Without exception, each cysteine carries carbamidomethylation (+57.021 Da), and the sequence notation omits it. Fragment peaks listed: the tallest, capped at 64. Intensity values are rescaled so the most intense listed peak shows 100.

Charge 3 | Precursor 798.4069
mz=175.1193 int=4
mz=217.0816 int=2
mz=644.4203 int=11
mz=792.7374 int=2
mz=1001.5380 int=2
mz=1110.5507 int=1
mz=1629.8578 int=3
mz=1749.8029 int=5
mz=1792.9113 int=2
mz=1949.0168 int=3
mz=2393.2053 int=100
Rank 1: SEIDRYPNEATVGTTDIVTRR, probability 90%
Mods: none | Formula: C100H165N31O37 | Precursor mass error: +0.3 ppm | Share of listed intensity explained: 99% | Bond coverage: 6 of 20 | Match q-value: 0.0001 | Organism: Nitrososphaera viennensis | Measured neutral mass: 2392.199 Da | Order taken from the database: S1-E2, I3-D4, P7-D16, I17-R20
Annotated peaks: 2393.2053 -> precursor+, 644.4203 -> y5+, 1749.8029 -> b16+, 175.1193 -> y1+, 1949.0168 -> y17+, 1629.8578 -> y15+, 217.0816 -> b2+, 1792.9113 -> y16+, 1001.5380 -> y9-NH3+, 792.7374 -> precursor-NH3+++

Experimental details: Source organism: Nitrososphaera viennensis EN76. Conditions of this sample: strain: EN76; material: cells; treatment: copper limitation (TETA chelator); time: 13 days; extract: TRIzol protein extract. Digestion: trypsin. Instrument of acquisition: Q Exactive Plus. These are deconvoluted peaks, so an ion of higher charge, the precursor included, can appear at its 1+ m/z.